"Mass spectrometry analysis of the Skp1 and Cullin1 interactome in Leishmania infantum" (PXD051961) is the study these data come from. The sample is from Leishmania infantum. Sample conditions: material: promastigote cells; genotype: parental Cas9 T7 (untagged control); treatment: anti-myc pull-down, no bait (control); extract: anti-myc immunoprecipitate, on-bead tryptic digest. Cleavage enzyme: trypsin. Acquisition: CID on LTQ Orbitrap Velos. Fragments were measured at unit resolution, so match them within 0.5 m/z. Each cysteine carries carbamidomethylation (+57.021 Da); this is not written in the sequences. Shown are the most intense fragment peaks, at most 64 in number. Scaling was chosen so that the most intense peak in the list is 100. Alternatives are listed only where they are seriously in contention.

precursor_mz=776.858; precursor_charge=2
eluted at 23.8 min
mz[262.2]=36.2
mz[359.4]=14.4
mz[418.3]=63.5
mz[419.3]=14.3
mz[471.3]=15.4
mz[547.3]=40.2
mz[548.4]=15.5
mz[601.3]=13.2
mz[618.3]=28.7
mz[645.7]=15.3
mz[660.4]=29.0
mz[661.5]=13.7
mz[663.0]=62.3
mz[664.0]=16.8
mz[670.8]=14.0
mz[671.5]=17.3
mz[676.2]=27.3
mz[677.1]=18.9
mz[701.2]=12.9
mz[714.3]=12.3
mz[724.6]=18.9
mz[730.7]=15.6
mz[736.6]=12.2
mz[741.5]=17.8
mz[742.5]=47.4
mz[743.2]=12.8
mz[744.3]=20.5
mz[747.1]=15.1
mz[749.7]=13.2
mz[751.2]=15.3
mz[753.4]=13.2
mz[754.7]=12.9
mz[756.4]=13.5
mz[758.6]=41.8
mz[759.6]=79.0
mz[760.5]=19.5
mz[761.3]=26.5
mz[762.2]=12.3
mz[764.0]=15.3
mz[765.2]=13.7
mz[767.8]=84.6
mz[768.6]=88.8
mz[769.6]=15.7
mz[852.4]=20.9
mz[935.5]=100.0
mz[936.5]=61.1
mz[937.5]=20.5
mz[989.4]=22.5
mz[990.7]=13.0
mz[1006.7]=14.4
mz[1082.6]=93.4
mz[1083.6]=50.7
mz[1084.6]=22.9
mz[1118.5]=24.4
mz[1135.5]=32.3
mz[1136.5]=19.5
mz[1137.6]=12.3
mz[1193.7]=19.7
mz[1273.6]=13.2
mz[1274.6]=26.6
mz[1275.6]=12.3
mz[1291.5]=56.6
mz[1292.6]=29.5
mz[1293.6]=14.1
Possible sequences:
  LDNQFCDLEGVSR, very high
Mods: only the fixed ones; Theoretical neutral mass: 1551.6988 Da; Bonds covered: 7 of 12
Marked peaks: 935.5: y8, 1082.6: y9, 767.8: parent-H2O++, 418.3: y4, 663.0: y11++, 936.5: y8 13C, 1291.5: b11, 1083.6: y9 13C, 547.3: y5, 262.2: y2, 1135.5: b9, 1292.6: b11 13C, 660.4: y6, 618.3: b5, 1274.6: b11-NH3, 761.3: b6-NH3, 1118.5: b9-NH3, 989.4: b8-NH3, 1136.5: b9 13C, 548.4: y5 13C, 471.3: b4, 419.3: y4 13C, 661.5: y6 13C, 601.3: b5-NH3, 1273.6: b11-H2O, 762.2: b6-NH3 13C, 1275.6: b11-NH3 13C